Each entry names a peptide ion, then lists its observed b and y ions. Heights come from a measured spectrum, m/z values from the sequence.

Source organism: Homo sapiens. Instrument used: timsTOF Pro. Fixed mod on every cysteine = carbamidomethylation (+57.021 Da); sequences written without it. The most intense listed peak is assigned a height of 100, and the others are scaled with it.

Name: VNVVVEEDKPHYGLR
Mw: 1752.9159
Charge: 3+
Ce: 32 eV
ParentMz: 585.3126
peak_mz: [214.119, 288.203, 313.187, 323.177, 345.224, 371.703, 412.255, 435.751, 493.264, 508.288, 555.295, 557.786, 622.307, 623.825, 645.347, 671.841, 705.357, 721.375, 742.399, 769.409, 770.910, 790.409, 827.931, 870.494, 985.521, 1114.564, 1243.607, 1342.675]
relInt: [16, 20, 47, 29, 19, 15, 22, 23, 23, 20, 7, 20, 30, 6, 17, 53, 27, 29, 100, 13, 7, 3, 19, 15, 24, 11, 15, 13]
ann: ["b2", "y2", "b3", "y5²⁺", "y3", "y6²⁺", "b4", "y7²⁺", "y8²⁺", "y4", "b10²⁺", "y9²⁺", "y10²⁺", "b11²⁺", "y5", "y11²⁺", "b12²⁺", "y12²⁺", "y6", "b7", "y13²⁺", "b14²⁺", "y14²⁺", "y7", "y8", "y9", "y10", "y11"]

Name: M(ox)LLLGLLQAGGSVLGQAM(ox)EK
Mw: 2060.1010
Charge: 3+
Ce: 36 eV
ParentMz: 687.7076
peak_mz: [261.127, 374.211, 396.700, 494.228, 544.316, 582.290, 657.400, 679.308, 770.484, 792.392, 891.460, 898.543, 1163.573]
relInt: [65, 32, 100, 40, 27, 32, 88, 82, 37, 29, 32, 35, 27]
ann: ["b2", "b3", "y7²⁺", "y4", "b5", "y12²⁺", "b6", "y6", "b7", "y7", "y8", "b8", "y12"]

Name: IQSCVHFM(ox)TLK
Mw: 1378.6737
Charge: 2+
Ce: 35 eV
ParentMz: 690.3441
peak_mz: [361.245, 489.213, 508.280, 588.281, 655.348, 725.340, 792.407, 872.408, 891.476, 1019.444, 1051.506, 1138.538]
relInt: [71, 52, 63, 82, 71, 46, 76, 51, 100, 23, 54, 33]
ann: ["y3", "b4", "y4", "b5", "y5", "b6", "y6", "b7", "y7", "b8", "y8", "y9"]

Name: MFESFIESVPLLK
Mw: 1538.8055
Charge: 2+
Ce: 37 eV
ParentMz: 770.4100
peak_mz: [260.197, 279.116, 373.281, 408.159, 470.334, 495.191, 569.402, 642.259, 656.434, 755.343, 785.477, 884.386, 898.561, 971.418, 1045.629, 1132.661, 1261.704, 1408.772]
relInt: [32, 38, 22, 46, 71, 37, 16, 17, 32, 8, 100, 6, 37, 19, 52, 29, 21, 20]
ann: ["y2", "b2", "y3", "b3", "y4", "b4", "y5", "b5", "y6", "b6", "y7", "b7", "y8", "b8", "y9", "y10", "y11", "y12"]

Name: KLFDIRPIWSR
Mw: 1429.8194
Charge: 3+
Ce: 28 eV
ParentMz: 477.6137
peak_mz: [242.186, 407.738, 448.230, 464.280, 504.282, 521.793, 561.314, 595.327, 651.870, 658.367, 927.552, 983.604]
relInt: [12, 12, 7, 100, 4, 9, 10, 49, 29, 27, 8, 12]
ann: ["b2", "y6²⁺", "y3", "y7²⁺", "b4", "y8²⁺", "y4", "y9²⁺", "y10²⁺", "y5", "y7", "b8"]

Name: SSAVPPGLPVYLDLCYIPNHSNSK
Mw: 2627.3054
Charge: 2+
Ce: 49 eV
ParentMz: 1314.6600
peak_mz: [345.177, 572.279, 709.388, 783.374, 905.509, 1068.572, 1332.636]
relInt: [65, 100, 55, 49, 37, 48, 29]
ann: ["b4", "y5", "b8", "y7", "b10", "b11", "y11"]

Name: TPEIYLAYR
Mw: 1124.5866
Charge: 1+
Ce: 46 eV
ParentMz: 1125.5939
peak_mz: [328.150, 338.182, 409.219, 441.234, 604.298, 717.382, 798.451, 927.493, 951.482, 1024.546]
relInt: [77, 100, 56, 60, 39, 54, 19, 21, 20, 38]
ann: ["b3", "y2", "y3", "b4", "b5", "b6", "y6", "y7", "b8", "y8"]

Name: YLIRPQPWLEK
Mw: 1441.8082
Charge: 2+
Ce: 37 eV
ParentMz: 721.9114
peak_mz: [276.155, 277.155, 389.239, 390.239, 546.340, 575.319, 643.393, 672.372, 771.451, 868.504, 897.483, 1053.584, 1054.583, 1166.668, 1167.667, 1296.710]
relInt: [66, 77, 29, 70, 29, 42, 42, 100, 92, 20, 49, 26, 65, 41, 51, 50]
ann: ["y2", "b2", "y3", "b3", "b4", "y4", "b5", "y5", "b6", "b7", "y7", "y8", "b8", "y9", "b9", "b10"]

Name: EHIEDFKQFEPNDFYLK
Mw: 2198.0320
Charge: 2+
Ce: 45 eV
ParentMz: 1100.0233
peak_mz: [267.109, 380.193, 423.260, 509.235, 570.329, 624.262, 685.356, 771.331, 896.451, 899.426, 1025.494, 1027.484, 1172.562, 1174.553, 1300.621, 1303.595, 1428.716]
relInt: [57, 100, 16, 34, 38, 69, 10, 47, 23, 34, 9, 23, 27, 9, 34, 27, 17]
ann: ["b2", "b3", "y3", "b4", "y4", "b5", "y5", "b6", "y7", "b7", "y8", "b8", "y9", "b9", "y10", "b10", "y11"]

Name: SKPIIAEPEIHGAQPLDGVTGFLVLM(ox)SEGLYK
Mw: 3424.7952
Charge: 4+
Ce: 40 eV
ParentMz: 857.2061
peak_mz: [305.166, 310.176, 423.260, 426.271, 478.742, 480.282, 539.355, 584.818, 609.324, 610.392, 658.352, 672.370, 696.356, 736.399, 739.435, 843.392, 898.981, 927.491, 956.476, 977.026, 978.013, 1027.549, 1055.544, 1056.060, 1129.594, 1186.136, 1235.671, 1315.697, 1372.718]
relInt: [14, 73, 42, 59, 86, 62, 15, 75, 83, 48, 83, 83, 79, 100, 69, 86, 89, 62, 66, 65, 86, 76, 99, 54, 80, 70, 58, 34, 72]
ann: ["y5²⁺", "y2", "y3", "b4", "y8²⁺", "y4", "b5", "y10²⁺", "y5", "b6", "y11²⁺", "b13²⁺", "y6", "b14²⁺", "b7", "y7", "b17²⁺", "b18²⁺", "y8", "b19²⁺", "y18²⁺", "b20²⁺", "y9", "b21²⁺", "b22²⁺", "b23²⁺", "b24²⁺", "y11", "y12"]

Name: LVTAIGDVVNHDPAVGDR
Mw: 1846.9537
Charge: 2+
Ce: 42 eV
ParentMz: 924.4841
peak_mz: [314.207, 347.167, 385.245, 446.236, 498.329, 517.273, 555.350, 614.326, 670.377, 729.353, 769.445, 866.411, 980.454, 1079.523, 1178.591, 1234.643, 1350.640, 1534.761, 1558.822]
relInt: [38, 40, 100, 44, 43, 19, 27, 55, 24, 18, 23, 32, 18, 15, 40, 39, 8, 19, 47]
ann: ["b3", "y3", "b4", "y4", "b5", "y5", "b6", "y6", "b7", "y7", "b8", "y8", "y9", "y10", "y11", "b12", "y13", "y15", "b16"]

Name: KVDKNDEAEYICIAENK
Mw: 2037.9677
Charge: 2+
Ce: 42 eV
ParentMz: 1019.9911
peak_mz: [261.156, 343.198, 461.235, 471.293, 574.320, 585.336, 700.362, 734.350, 829.405, 847.434, 900.442, 1010.498, 1029.485, 1192.548, 1210.577, 1305.632, 1339.620]
relInt: [42, 42, 38, 100, 28, 39, 45, 48, 21, 40, 59, 28, 21, 23, 21, 20, 28]
ann: ["y2", "b3", "y4", "b4", "y5", "b5", "b6", "y6", "b7", "y7", "b8", "y8", "b9", "b10", "y10", "b11", "y11"]

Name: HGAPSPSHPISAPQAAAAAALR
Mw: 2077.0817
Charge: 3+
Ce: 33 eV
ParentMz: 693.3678
peak_mz: [266.125, 359.240, 363.178, 386.180, 450.210, 470.272, 491.249, 501.314, 534.765, 549.307, 570.283, 572.352, 618.810, 634.294, 643.389, 654.375, 682.839, 714.426, 718.357, 722.905, 753.876, 771.353, 789.395, 814.947, 824.913, 842.484, 860.432, 895.950, 906.989, 939.537, 942.508, 971.019, 981.490, 1010.574, 1068.522, 1097.606, 1139.559, 1307.743]
relInt: [94, 44, 24, 84, 45, 56, 61, 70, 62, 50, 69, 47, 89, 36, 70, 80, 60, 82, 39, 9, 47, 85, 40, 56, 39, 54, 58, 26, 100, 69, 62, 69, 26, 30, 27, 42, 51, 23]
ann: ["b3", "y3", "b4", "b8²⁺", "b5", "y10²⁺", "b10²⁺", "y5", "b11²⁺", "y12²⁺", "b12²⁺", "y6", "b13²⁺", "b7", "y7", "y14²⁺", "b14²⁺", "y8", "b15²⁺", "y15²⁺", "b16²⁺", "b8", "b17²⁺", "y17²⁺", "b18²⁺", "y9", "b19²⁺", "b20²⁺", "y19²⁺", "y10", "y20²⁺", "y21²⁺", "b10", "y11", "b11", "y12", "b12", "y14"]